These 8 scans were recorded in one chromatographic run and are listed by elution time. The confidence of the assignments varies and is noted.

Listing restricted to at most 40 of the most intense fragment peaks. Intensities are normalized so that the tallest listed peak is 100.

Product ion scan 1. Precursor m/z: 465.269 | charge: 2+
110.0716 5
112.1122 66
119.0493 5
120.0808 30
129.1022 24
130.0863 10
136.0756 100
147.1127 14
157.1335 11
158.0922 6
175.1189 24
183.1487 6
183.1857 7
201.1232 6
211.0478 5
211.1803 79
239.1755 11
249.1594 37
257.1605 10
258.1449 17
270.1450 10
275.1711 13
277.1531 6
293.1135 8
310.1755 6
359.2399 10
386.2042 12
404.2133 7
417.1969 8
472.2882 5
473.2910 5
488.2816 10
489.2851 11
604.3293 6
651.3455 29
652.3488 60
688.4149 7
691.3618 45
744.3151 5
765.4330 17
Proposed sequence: [+26.0157]-VISSIEQK
Confidence: uncertain, 45%
Next best: [+26.0157]-VLSSIEQK - uncertain, 45%
Identified fragments (first sequence): 147.1127 (y1), 275.1711 (y2), 404.2133 (y3), 604.3293 (y5), 691.3618 (y6), 239.1755 (b2), 129.1022 (y1-H2O), 130.0863 (y1-NH3), 257.1605 (y2-H2O), 258.1449 (y2-NH3), 386.2042 (y3-H2O), 211.1803 (a2), 417.1969 (internal SSIE)

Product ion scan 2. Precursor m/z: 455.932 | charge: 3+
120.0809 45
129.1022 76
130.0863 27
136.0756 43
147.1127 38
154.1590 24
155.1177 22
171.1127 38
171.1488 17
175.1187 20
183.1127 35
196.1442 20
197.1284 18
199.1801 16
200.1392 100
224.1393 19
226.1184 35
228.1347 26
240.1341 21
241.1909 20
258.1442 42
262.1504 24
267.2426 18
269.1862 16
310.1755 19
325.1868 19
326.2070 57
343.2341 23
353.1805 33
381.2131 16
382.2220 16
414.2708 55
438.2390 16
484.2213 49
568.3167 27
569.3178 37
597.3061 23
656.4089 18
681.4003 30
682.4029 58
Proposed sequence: QLE[-18.0106]MILNKPGLK
Confidence: favoured, 75%
Identified fragments: 147.1127 (y1), 414.2708 (y4), 656.4089 (y6), 353.1805 (b3), 484.2213 (b4), 597.3061 (b5), 129.1022 (y1-H2O), 130.0863 (y1-NH3), 224.1393 (b2-H2O), 325.1868 (a3)

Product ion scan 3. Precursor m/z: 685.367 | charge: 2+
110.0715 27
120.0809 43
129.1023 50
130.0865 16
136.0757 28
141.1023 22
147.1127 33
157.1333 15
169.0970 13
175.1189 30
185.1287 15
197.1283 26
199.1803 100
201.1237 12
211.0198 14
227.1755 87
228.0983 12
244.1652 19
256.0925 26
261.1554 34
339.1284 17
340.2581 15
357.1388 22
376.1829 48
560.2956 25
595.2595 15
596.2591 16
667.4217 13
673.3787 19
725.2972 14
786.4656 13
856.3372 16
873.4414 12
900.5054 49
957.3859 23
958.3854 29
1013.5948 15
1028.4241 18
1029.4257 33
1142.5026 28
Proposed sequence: [+26.0157]-DNTINLIHTFR
Confidence: favoured, 75%
Identified fragments: 175.1189 (y1), 560.2956 (y4), 673.3787 (y5), 786.4656 (y6), 900.5054 (y7), 1013.5948 (y8), 256.0925 (b2), 357.1388 (b3), 339.1284 (b3-H2O), 228.0983 (a2), 110.0715 (imm. H), 120.0809 (imm. F)

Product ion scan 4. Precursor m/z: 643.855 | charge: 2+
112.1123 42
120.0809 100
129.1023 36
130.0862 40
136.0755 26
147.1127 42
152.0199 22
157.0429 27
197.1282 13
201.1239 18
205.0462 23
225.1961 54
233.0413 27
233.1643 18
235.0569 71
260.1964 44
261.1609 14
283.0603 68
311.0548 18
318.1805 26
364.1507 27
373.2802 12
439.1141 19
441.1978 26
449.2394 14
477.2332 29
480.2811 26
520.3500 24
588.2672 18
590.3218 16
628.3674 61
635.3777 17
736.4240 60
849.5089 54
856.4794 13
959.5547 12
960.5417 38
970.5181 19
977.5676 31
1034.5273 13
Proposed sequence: [+26.0157]-LIDDM[+15.9949]VAQVLK
Confidence: uncertain, 40%
Identified fragments: 147.1127 (y1), 260.1964 (y2), 1034.5273 (y9), 129.1023 (y1-H2O), 130.0862 (y1-NH3), 970.5181 (y9-CH4SO), 112.1123 (a1), 225.1961 (a2)

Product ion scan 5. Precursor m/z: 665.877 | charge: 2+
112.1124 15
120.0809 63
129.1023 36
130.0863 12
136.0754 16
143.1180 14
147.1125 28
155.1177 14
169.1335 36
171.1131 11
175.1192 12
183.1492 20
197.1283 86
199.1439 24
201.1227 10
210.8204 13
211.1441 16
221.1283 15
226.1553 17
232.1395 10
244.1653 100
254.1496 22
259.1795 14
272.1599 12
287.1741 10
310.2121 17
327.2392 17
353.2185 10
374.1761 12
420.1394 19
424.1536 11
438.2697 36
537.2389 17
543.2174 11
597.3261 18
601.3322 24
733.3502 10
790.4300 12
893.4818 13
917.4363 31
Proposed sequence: [+26.0157]-LGLQYMELIPK
Confidence: probable, 90%
Modified residues: an acetaldehyde adduct on the N-terminus
Bonds covered: 6 of 10
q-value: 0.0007
Identified fragments: 147.1125 (y1), 244.1653 (y2), 893.4818 (y7), 197.1283 (b2), 310.2121 (b3), 438.2697 (b4), 601.3322 (b5), 129.1023 (y1-H2O), 130.0863 (y1-NH3), 226.1553 (y2-H2O), 112.1124 (a1), 169.1335 (a2), 143.1180 (internal GL-CO), 171.1131 (internal GL), 183.1492 (internal IP-CO), 211.1441 (internal IP), 374.1761 (internal MEL), 424.1536 (internal YME), 537.2389 (internal YMEL), 136.0754 (imm. Y)

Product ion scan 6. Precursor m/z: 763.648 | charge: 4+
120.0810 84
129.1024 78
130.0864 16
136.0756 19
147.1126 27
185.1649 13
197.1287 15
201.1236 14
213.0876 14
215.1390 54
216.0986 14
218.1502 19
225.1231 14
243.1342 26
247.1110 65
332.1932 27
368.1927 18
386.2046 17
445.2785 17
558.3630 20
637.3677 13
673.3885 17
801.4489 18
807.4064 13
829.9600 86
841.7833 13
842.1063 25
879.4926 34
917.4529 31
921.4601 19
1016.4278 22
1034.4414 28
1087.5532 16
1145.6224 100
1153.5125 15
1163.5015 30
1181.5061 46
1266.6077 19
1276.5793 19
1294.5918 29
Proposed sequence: ELASQPDVDGFLVGGASLKPEFVDIINAK and a sodium ion in place of a proton (+21.982 Da), position not fixed by the fragments
Confidence: probable, 90%
Identified fragments: 147.1126 (y1), 218.1502 (y2), 332.1932 (y3), 445.2785 (y4), 558.3630 (y5), 673.3885 (y6), 1145.6224 (y10), 637.3677 (y11++), 801.4489 (y15++), 829.9600 (y16++), 879.4926 (y17++), 841.7833 (y24+++), 243.1342 (b2), 1034.4414 (b10), 1181.5061 (b11), 1294.5918 (b12), 129.1024 (y1-H2O), 130.0864 (y1-NH3), 201.1236 (y2-NH3), 225.1231 (b2-H2O), 1016.4278 (b10-H2O), 1163.5015 (b11-H2O), 1276.5793 (b12-H2O), 215.1390 (a2), 1153.5125 (a11), 216.0986 (internal SQ), 120.0810 (imm. F)

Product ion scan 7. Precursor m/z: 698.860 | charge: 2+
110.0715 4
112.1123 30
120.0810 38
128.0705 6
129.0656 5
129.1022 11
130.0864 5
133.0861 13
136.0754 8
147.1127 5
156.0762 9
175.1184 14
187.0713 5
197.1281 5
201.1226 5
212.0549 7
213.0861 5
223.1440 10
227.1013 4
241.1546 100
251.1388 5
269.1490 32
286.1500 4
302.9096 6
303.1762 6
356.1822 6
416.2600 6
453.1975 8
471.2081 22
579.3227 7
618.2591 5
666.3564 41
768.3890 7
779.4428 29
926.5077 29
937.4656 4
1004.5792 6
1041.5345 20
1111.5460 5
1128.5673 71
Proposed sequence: [+26.0157]-ELSDFISYLQR
Confidence: favoured, 80%
Identified fragments: 175.1184 (y1), 303.1762 (y2), 416.2600 (y3), 579.3227 (y4), 666.3564 (y5), 779.4428 (y6), 926.5077 (y7), 1041.5345 (y8), 1128.5673 (y9), 269.1490 (b2), 356.1822 (b3), 471.2081 (b4), 286.1500 (y2-NH3), 1111.5460 (y9-NH3), 251.1388 (b2-H2O), 453.1975 (b4-H2O), 128.0705 (a1), 241.1546 (a2), 201.1226 (internal LS), 120.0810 (imm. F), 136.0754 (imm. Y)

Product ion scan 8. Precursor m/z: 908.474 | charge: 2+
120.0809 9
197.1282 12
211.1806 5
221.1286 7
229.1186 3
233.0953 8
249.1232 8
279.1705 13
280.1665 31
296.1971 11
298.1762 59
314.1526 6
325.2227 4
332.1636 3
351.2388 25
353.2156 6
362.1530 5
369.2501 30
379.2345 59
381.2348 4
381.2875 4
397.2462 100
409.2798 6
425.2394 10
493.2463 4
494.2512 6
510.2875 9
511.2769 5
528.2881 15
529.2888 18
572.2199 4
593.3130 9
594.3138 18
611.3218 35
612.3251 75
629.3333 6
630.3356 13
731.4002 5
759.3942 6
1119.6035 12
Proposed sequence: no confident match

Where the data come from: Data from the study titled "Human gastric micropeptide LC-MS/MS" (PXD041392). The sample was sourced from Homo sapiens. Conditions of this sample: extract: 3-10 kDa ultrafiltration fraction. The digestion used trypsin. For these measurements the instrument was Orbitrap Fusion Lumos and fragmentation was done by HCD.